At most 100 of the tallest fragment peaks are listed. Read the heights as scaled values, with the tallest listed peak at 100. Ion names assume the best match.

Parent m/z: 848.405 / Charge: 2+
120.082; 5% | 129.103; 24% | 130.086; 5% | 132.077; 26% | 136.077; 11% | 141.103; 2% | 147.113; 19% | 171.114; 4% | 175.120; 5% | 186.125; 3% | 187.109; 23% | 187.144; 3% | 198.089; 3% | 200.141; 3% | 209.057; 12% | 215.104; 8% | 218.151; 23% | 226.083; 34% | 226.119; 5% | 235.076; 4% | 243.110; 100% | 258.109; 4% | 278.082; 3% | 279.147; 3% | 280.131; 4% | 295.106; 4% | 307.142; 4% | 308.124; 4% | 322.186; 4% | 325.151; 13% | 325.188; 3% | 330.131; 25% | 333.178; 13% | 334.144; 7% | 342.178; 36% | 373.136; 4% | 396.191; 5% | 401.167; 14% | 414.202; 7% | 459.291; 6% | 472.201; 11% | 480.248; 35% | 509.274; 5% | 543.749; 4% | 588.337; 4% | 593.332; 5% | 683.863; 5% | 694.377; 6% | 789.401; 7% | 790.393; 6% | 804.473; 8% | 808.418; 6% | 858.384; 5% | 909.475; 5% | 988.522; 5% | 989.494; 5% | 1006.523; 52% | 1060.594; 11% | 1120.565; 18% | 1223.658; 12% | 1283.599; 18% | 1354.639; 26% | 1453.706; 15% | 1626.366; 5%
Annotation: y1+ = 147.113, y2+ = 218.151, y3+ = 333.178, y4+ = 480.248, y5+ = 593.332, y6+ = 694.377, y7+ = 808.418, y8+ = 909.475, y9+ = 1006.523, y10+ = 1120.565, y11+ = 1283.599, y12+ = 1354.639, y13+ = 1453.706, b2+ = 243.110, b3+ = 342.178, y1-H2O+ = 129.103, y1-NH3+ = 130.086, y2-H2O+ = 200.141, y9-H2O+ = 988.522, y9-NH3+ = 989.494, b2-NH3+ = 226.083, b3-NH3+ = 325.151, b4-NH3+ = 396.191, int VA = 171.114, int AM(diox) = 235.076, int M(diox)N = 278.082, int VAM(diox) = 334.144, int PTNT = 414.202, immonium F = 120.082
Potential peptides:
1) NQVAM(diox)NPTNTIFDAK (probable)
Elemental formula: C71H114N20O26S | Theoretical neutral mass: 1694.7934 Da | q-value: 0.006 | Source protein: Heat shock cognate 70 kDa protein 2 (hspE-1, Q557E0) | Position in protein: 55-69

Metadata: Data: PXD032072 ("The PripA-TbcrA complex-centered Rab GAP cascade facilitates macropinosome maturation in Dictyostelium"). Sampled organism(s): Dictyostelium discoideum. Digested with trypsin. Fragmentation was carried out by HCD, with Q Exactive as the instrument.